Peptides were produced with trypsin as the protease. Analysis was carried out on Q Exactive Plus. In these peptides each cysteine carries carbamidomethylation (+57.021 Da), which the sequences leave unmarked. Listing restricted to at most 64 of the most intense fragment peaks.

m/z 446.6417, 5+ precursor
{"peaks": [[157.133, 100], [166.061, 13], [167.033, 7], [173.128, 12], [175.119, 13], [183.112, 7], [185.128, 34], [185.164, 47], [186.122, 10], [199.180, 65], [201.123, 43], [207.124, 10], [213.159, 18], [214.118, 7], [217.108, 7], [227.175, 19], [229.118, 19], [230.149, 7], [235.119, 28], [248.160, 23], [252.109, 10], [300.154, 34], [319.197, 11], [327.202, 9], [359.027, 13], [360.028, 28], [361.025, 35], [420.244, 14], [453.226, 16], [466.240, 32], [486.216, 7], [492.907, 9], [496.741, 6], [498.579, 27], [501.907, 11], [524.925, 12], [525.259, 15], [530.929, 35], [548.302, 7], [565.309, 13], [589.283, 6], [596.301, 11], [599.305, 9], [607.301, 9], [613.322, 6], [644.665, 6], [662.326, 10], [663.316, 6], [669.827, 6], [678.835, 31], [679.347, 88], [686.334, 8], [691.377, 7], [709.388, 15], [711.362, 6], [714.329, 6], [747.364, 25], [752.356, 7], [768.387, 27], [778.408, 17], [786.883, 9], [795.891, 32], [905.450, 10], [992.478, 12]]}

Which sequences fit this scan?
ILALDLPHGGHLSHGYQTATK - firm

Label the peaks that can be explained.
248.16,y2+
319.20,y3+
420.24,y4+
548.30,y5+
711.36,y6+
768.39,y7+
905.45,y8+
453.23,y8++
992.48,y9+
496.74,y9++
678.84,y13++
747.36,y14++
498.58,y14+++
795.89,y15++
530.93,y15+++
644.67,y18+++
227.18,b2+
230.15,y2-H2O+
669.83,y13-H2O++
786.88,y15-H2O++
199.18,a2+
252.11,int. HGG
300.15,int. ALD
486.22,int. PHGGH
599.31,int. PHGGHL
Looks chimeric with: LVNVGFSR, charge 2, m/z 446.26; its peaks: y1+ 175.12, b2+ 213.16, b3+ 327.20, y4+ 466.24, y5+ 565.31, y6+ 679.35